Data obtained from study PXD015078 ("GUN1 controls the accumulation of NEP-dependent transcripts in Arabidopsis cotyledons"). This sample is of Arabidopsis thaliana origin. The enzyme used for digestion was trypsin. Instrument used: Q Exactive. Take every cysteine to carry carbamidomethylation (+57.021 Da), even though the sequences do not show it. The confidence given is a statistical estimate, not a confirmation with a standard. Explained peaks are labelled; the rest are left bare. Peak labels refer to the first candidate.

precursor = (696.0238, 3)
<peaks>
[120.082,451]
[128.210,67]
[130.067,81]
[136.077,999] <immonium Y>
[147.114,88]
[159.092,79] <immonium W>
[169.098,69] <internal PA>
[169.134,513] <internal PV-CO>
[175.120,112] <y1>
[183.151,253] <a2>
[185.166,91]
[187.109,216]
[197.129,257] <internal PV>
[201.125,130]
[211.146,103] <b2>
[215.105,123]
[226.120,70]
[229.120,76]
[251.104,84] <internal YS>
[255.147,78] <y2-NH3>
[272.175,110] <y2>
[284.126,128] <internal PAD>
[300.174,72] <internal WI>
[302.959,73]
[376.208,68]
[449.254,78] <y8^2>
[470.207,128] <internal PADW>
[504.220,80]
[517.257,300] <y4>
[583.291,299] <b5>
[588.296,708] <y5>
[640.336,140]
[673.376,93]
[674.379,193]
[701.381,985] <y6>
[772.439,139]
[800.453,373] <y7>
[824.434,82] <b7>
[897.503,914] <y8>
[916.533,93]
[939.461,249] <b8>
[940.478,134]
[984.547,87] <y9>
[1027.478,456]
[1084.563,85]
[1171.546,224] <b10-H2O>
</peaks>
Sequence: IPADWIQDYSPVLAMNPR
Estimated confidence: 99%
Other candidates: none in contention
Calculated mass: 2085.0353 Da
Error: +6.8 ppm
Matched intensity: 71%
Bonds covered: 12 of 17
Observed mass: 2085.050 Da